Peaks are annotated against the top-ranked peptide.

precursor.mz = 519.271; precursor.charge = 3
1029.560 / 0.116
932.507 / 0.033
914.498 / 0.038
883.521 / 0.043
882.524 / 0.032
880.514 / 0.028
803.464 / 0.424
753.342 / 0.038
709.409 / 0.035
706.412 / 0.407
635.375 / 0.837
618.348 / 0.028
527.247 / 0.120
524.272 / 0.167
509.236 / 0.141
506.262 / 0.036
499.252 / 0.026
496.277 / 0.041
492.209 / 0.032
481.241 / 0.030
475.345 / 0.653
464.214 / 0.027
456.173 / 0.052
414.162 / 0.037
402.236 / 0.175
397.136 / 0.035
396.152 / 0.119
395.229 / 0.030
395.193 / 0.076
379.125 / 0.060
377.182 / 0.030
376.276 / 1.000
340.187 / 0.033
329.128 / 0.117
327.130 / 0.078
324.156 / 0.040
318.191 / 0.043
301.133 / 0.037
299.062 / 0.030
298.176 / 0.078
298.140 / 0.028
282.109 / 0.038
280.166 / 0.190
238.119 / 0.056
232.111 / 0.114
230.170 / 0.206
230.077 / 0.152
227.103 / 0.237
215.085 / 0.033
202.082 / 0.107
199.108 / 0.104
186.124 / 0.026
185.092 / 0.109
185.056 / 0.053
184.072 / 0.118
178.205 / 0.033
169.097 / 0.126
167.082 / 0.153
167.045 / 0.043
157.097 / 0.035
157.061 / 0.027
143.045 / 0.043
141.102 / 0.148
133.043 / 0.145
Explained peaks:
C(cam) immonium 133.043
int PA-28 141.102
int PS-28 157.097
int PS-18 167.082
int PA 169.097
int PS 185.092
int PE-28 199.108
a2 202.082
int PE 227.103
b2 230.077
tag ion 230.170
int PSL-18 280.166
int EPA 298.140
int PSL 298.176
y3(2+) 318.191
int PEP 324.156
b3 327.130
int PAC(+57.02) 329.128
int LPE 340.187
y1 376.276
int PEPA 395.193
int PSLP 395.229
b4-18 396.152
b4-17 397.136
y5(2+) 402.236
b4 414.162
y2 475.345
a5 499.252
b5-18 509.236
int PSLPE 524.272
b5 527.247
y3-17 618.348
y3 635.375
y4 706.412
b7 753.342
y5 803.464
y6-18 914.498
y6 932.507
y7 1029.560
Candidate peptides:
#1 NDPSLPEPAC(+57.02)VK(+229.16) (confidence 0.99)
Molecular formula: C64[13C]4H111N16[15N]O22S
Bonds covered: 10 of 11
Protein match: Asparagine--tRNA ligase, cytoplasmic (Nars1, Q8BP47)
Protein positions: 116-127
Protein's organism: Mus musculus
Observed mass: 1554.791 Da
Stretches of unproven order: N1-D2

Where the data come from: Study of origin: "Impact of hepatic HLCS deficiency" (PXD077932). This one is from Mus musculus. Sample details: run type: fraction series; material: liver; genotype: Hlcs floxed; time: 24 h fasted; tmt mix: eGFP-injected control and iCre-injected Hlcs liver knockout; fraction: 9. Peptides were produced with trypsin as the protease. Instrument = Orbitrap Fusion Lumos; fragmentation = HCD.